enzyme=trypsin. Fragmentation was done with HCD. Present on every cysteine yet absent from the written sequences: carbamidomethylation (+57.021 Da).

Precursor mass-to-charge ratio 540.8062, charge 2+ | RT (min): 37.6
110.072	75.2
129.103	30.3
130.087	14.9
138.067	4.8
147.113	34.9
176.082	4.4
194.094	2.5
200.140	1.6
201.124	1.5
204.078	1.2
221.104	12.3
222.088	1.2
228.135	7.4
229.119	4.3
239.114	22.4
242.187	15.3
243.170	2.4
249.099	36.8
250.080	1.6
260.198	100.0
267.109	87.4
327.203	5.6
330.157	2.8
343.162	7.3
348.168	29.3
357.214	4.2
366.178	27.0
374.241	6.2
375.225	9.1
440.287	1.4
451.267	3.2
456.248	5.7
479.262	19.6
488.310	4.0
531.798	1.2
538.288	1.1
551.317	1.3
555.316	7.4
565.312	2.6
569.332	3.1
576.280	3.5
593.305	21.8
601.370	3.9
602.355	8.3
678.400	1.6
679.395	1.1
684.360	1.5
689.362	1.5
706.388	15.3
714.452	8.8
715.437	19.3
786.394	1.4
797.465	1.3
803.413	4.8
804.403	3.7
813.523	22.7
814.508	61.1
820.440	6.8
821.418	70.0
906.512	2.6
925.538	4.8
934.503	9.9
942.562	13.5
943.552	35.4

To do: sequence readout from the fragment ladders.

With a charge of 2+, the precursor at m/z 540.8062 amounts to 1079.598 Da as a neutral molecule.

In the y series, reading runs from the C-terminus and begins at water plus a proton (19.018):
y1 147.113: +128.095 = K
y2 260.198: +113.085 = L/I
y3 375.225: +115.027 = possibly D
y4 488.310: +113.085 = L/I
y5 602.355: +114.045 = N
y6 715.437: +113.082 = L/I
y7 814.508: +99.071 = V
y8 943.552: +129.044 = E
Step from the final y ion to the whole peptide (MH+): 137.05 = H

b series, N-terminal residue first, counted from a proton (1.007):
b2 267.109: +266.102 = a gap consistent with E + H
b3 366.178: +99.069 = V
b4 479.262: +113.084 = L/I
b5 593.305: +114.043 = N
b6 706.388: +113.083 = L/I
b7 821.418: +115.030 = possibly D
b8 934.503: +113.085 = L/I
Delta mass, final b ion to full peptide (MH+ minus water): 128.09 = K

These steps get as far as HEVLNL<115.030>LK, leaving the gaps open. L = Leu or Ile.

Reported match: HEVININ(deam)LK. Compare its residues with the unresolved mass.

N(deam) accounts for the 115.030 gap (calc. 115.027).
Peptide mass: 1079.598 Da (calculated).

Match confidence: 0.99
Identified fragments:
260.20  y2+
267.11  b2+
110.07  Imm-H
821.42  b7+
814.51  y7+
249.10  b2-H2O+
943.55  y8+
147.11  y1+
129.10  y1-H2O+
348.17  b3-H2O+
366.18  b3+
239.11  a2+
593.31  b5+
479.26  b4+
715.44  y6+
706.39  b6+
242.19  y2-H2O+
130.09  y1-NH3+
934.50  b8+
375.23  y3+
602.36  y5+
228.14  internal-IN
343.16  internal-NIN(deam)
456.25  internal-EVIN
327.20  internal-VIN
925.54  y8-H2O+
803.41  b7-H2O+
229.12  internal-EV
357.21  y3-H2O+
488.31  y4+
576.28  b5-NH3+
451.27  a4+
565.31  a5+
906.51  a8+
243.17  y2-NH3+
678.40  a6+
200.14  internal-IN-CO
689.36  b6-NH3+
201.12  internal-EV-CO
440.29  internal-VINI
531.80  precursor-H2O++